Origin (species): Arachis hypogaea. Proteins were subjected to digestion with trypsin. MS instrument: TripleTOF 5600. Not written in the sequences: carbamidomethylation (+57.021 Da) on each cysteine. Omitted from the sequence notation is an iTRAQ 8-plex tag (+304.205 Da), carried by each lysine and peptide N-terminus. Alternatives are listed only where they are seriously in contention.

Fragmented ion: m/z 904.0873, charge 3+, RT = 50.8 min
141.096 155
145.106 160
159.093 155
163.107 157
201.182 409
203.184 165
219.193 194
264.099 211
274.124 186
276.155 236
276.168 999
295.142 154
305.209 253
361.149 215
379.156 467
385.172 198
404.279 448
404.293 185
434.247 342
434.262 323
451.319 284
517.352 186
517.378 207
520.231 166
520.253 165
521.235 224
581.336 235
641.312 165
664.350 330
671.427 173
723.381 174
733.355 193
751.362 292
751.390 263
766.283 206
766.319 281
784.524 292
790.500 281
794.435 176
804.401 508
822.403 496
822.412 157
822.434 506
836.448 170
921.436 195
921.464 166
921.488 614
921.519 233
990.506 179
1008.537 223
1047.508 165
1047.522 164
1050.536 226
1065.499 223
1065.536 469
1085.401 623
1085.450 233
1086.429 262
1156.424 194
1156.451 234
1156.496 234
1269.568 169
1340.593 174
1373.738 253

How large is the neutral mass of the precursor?
From (m/z − 1.00728) × 3 we get 2709.240 Da.

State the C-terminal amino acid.
Arginine, symbol R.

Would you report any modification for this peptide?
No modification to report.

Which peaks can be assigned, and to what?
* 276.17 = y2 +TR
* 520.23 = y4 +ED
* 766.32 = y6 +MD
* 1085.40 = y9 +GFD
* 1156.45 = y10 +A
* 1269.57 = y11 +L
* 1340.59 = y12 +A
* 434.26 = b1 +E
* 664.35 = b3 +TE
* 751.39 = b4 +S
* 822.41 = b5 +A
* 921.49 = b6 +V
* 1008.54 = b7 +S
* 1065.54 = b8 +G
* 733.36 = b4-H2O
* 804.40 = b5-H2O
* 990.51 = b7-H2O
* 1047.52 = b8-H2O

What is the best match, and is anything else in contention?
ETESAVSGFSAALAGFDMDEDTR
Match confidence: 99%